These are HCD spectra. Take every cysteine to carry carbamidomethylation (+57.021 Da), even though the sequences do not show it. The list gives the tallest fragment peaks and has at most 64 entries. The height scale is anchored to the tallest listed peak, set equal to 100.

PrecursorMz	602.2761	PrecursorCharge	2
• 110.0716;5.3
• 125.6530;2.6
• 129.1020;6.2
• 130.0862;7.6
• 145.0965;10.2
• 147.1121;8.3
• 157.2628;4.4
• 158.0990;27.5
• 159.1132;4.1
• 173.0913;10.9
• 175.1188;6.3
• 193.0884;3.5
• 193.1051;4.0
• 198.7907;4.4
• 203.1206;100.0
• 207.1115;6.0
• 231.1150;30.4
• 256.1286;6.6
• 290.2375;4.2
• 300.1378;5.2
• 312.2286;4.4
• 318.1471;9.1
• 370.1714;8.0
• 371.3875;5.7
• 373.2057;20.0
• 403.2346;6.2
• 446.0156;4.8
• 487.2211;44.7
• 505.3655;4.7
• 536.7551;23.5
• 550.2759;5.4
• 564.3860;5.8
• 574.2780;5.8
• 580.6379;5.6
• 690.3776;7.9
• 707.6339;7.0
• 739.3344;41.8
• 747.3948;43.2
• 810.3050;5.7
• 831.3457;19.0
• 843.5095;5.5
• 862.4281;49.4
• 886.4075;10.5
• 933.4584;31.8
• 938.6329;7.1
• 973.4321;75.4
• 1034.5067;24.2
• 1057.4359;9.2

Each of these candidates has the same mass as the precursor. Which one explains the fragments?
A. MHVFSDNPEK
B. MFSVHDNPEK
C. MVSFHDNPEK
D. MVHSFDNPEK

Option C. b and y ions with a match: 5 for A, 7 for B, 12 for C and 8 for D.

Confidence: secure
Matched peaks: 147.1121 -> y1, 373.2057 -> y3, 739.3344 -> y6, 370.1714 -> y6^2+, 886.4075 -> y7, 973.4321 -> y8, 487.2211 -> y8^2+, 536.7551 -> y9^2+, 231.1150 -> b2, 318.1471 -> b3, 831.3457 -> b7, 1057.4359 -> b9, 129.1020 -> y1-H2O, 130.0862 -> y1-NH3, 300.1378 -> b3-H2O, 203.1206 -> a2, 110.0716 -> H immonium